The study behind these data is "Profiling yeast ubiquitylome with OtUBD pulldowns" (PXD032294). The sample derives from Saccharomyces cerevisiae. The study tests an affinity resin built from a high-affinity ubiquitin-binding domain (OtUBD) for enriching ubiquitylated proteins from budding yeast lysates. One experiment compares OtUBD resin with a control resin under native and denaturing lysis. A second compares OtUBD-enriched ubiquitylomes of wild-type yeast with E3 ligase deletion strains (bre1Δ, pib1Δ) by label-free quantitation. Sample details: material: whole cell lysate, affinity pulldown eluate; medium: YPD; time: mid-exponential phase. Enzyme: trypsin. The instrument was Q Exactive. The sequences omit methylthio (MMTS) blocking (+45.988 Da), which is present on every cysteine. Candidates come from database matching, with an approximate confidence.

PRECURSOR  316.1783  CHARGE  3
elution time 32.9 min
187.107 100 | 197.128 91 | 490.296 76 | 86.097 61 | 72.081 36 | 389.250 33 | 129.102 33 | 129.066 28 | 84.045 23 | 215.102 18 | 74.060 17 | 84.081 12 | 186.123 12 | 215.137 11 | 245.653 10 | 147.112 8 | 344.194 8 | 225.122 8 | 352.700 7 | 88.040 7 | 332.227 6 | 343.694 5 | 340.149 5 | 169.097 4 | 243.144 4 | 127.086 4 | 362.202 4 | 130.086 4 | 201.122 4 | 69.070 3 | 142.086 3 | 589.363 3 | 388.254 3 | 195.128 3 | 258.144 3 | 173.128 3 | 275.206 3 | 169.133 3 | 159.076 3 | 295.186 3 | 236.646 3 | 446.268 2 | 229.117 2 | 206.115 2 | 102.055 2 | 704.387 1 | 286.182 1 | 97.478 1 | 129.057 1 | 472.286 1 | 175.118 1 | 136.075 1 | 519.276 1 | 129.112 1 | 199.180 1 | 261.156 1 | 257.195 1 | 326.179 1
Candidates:
#1 EIDVTGGKK (confidence 0.99)
Mods: none
Theoretical neutral mass: 945.5131 Da
Matched intensity: 90%
Precursor neutral mass: 945.513 Da
Fragment assignments: y1 = 147.11, y1++ = 74.06, y2 = 275.21, y3 = 332.23, y4 = 389.25, y4++ = 195.13, y5 = 490.30, y5++ = 245.65, y6 = 589.36, y6++ = 295.19, y6+++ = 197.13, y7 = 704.39, y7++ = 352.70, y1-H2O = 129.10, y1-NH3 = 130.09, y2-H2O = 257.20, y5-H2O = 472.29, y5-H2O++ = 236.65, y6-H2O++ = 286.18, y7-H2O++ = 343.69, b2-H2O = 225.12, b3-H2O = 340.15, a1 = 102.06, a2 = 215.14, internal TG = 159.08, internal VT-CO = 173.13, internal GK = 186.12, internal DV-CO = 187.11, internal VT = 201.12, internal DV = 215.10, internal ID = 229.12, internal GGK = 243.14, internal VTG = 258.14, internal TGGK = 344.19, imm. V = 72.08, imm. E-H2O = 84.05, imm. K-NH3 = 84.08, imm. L/I = 86.10, imm. D = 88.04